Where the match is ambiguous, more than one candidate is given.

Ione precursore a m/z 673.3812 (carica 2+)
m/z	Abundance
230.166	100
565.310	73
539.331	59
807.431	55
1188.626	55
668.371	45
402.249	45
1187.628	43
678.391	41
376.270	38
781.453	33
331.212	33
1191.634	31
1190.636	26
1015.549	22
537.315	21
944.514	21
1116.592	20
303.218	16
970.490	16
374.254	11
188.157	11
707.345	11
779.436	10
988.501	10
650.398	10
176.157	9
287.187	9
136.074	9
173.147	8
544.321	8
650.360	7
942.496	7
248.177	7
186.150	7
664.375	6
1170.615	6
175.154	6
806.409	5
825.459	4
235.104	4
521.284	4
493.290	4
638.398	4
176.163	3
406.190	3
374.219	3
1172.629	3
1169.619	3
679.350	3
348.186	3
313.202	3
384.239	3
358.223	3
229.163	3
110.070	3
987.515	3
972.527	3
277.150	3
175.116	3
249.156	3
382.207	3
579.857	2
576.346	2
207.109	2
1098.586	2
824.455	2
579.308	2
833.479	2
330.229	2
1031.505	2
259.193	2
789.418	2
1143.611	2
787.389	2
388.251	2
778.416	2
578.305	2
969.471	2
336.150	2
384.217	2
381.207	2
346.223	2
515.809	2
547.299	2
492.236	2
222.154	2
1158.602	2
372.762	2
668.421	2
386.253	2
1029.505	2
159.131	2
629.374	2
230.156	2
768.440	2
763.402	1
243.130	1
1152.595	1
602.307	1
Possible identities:
* (tmt)-TAYIEYK(tmt) 99%
PTMs: a TMT 6/10/11-plex tag on the N-terminus and a TMT 6/10/11-plex tag on K7
Calculated mass: 1344.7695 Da
Mass error: -16.1 ppm
Share of listed intensity explained: 64%
Bond coverage: 6 of 6
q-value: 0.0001
Precursor neutral mass: 1344.748 Da
Order not fixed by the main ion series: none
Labelled peaks:
imm Y: 136.07
int AY-CO: 207.11
whole tag: 230.17
int AY: 235.10
int IE: 243.13
int YI-CO: 249.16
int YI: 277.15
a1: 303.22
b1: 331.21
int AYI: 348.19
a2: 374.25
y1: 376.27
b2-H2O: 384.24
b2: 402.25
int YIE: 406.19
a3: 537.32
y2: 539.33
b3-H2O: 547.30
b3: 565.31
y3-H2O: 650.36
a4: 650.40
precursor-H2O^2+: 664.38
y3: 668.37
b4: 678.39
a5: 779.44
y4: 781.45
b5-H2O: 789.42
b5: 807.43
a6: 942.50
y5: 944.51
b6: 970.49
y6: 1015.55

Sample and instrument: The sample originates from Mus musculus. Recorded for this sample: run type: fraction series; material: striatum; mixed conditions: vehicle + L-dopa and sitagliptin + L-dopa; fraction: fraction 01. Enzyme: trypsin. Spectra were recorded on Orbitrap Exploris 240 using HCD fragmentation.